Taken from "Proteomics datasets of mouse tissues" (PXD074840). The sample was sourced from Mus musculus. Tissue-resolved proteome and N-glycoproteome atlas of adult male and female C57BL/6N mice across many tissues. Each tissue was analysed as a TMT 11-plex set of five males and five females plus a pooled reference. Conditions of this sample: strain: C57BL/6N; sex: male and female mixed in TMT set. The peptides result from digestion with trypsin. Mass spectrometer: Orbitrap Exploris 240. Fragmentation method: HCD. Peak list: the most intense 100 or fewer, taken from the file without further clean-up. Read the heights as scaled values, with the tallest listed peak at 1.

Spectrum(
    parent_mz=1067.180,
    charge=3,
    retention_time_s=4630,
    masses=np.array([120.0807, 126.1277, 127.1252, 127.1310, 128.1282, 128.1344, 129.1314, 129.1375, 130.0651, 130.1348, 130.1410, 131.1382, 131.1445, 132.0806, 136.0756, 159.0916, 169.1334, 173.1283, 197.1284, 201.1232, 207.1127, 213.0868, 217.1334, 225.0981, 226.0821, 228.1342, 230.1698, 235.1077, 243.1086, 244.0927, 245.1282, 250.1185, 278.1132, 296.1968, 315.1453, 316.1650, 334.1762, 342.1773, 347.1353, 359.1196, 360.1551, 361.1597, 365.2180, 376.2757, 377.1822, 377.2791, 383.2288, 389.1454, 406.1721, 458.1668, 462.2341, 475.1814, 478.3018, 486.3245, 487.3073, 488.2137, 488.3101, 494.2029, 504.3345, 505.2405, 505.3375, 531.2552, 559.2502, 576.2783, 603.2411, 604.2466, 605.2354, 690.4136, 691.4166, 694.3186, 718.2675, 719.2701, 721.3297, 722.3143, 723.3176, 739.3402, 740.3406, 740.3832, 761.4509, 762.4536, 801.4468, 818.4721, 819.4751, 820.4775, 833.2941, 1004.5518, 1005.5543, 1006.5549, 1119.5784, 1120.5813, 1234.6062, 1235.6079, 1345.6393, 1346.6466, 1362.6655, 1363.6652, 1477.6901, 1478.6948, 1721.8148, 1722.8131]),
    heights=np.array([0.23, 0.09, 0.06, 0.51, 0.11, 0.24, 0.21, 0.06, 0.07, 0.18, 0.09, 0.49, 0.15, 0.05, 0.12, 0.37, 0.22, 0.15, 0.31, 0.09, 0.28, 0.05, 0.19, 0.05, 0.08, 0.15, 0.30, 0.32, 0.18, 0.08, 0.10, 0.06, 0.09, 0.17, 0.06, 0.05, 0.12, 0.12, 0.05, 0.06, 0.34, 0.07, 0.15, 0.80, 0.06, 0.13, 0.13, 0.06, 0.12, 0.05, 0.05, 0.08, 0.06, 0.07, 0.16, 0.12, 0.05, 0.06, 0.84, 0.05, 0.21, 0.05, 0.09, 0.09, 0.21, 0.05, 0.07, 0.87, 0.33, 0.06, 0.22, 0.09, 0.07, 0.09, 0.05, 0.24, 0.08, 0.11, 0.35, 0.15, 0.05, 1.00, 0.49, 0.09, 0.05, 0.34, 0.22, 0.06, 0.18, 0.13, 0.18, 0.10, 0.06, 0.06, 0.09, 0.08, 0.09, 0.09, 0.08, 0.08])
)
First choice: SFVQNYPVVSIEDPFDQDDWGAWQK[TMT6plex], probability 99%
Formula: C145[13C]4H208N33[15N]O45 | Backbone bonds with an ion: 16 of 24 | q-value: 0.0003 | Precursor neutral mass: 3198.518 Da
Peak annotations:
120.0807: imm(F)
126.1277: reporter
127.1252: reporter
127.1310: reporter
128.1282: reporter
128.1344: reporter
129.1314: reporter
129.1375: reporter
130.1348: reporter
130.1410: reporter
131.1382: reporter
131.1445: reporter
136.0756: imm(Y)
159.0916: imm(W)
169.1334: PV-CO internal
173.1283: SI-CO internal
197.1284: PV internal
201.1232: SI internal
207.1127: a2
213.0868: DP internal
217.1334: PF-CO internal
228.1342: VQ internal
230.1698: intact tag
235.1077: b2
243.1086: QN internal
244.0927: DQ internal
245.1282: PF internal
250.1185: NY-CO internal
278.1132: NY internal
296.1968: PVV internal
315.1453: WQ internal
316.1650: b3-H2O
334.1762: b3
342.1773: VQN internal
359.1196: DQD internal
360.1551: DPF internal
361.1597: DPF internal iso1
376.2757: y1
377.2791: y1 iso1
383.2288: PVVS internal
406.1721: QNY internal
462.2341: b4
475.1814: DPFD internal
486.3245: y2-H2O
487.3073: y2-NH3
488.2137: PFDQ internal
488.3101: y2-NH3 iso1
504.3345: y2
505.2405: VQNY internal
505.3375: y2 iso1
559.2502: b5-NH3
576.2783: b5
603.2411: PFDQD internal
604.2466: PFDQD internal iso1
690.4136: y3
691.4166: y3 iso1
718.2675: PFDQDD internal
719.2701: PFDQDD internal iso1
721.3297: b6-H2O
722.3143: b6-NH3
723.3176: b6-NH3 iso1
739.3402: b6
740.3406: b6 iso1
761.4509: y4
762.4536: y4 iso1
801.4468: y5-NH3
818.4721: y5
819.4751: y5 iso1
820.4775: y5 iso2
1004.5518: y6
1005.5543: y6 iso1
1006.5549: y6 iso2
1119.5784: y7
1120.5813: y7 iso1
1234.6062: y8
1235.6079: y8 iso1
1345.6393: y9-NH3
1346.6466: y9-NH3 iso1
1362.6655: y9
1363.6652: y9 iso1
1477.6901: y10
1478.6948: y10 iso1
1721.8148: y12
1722.8131: y12 iso1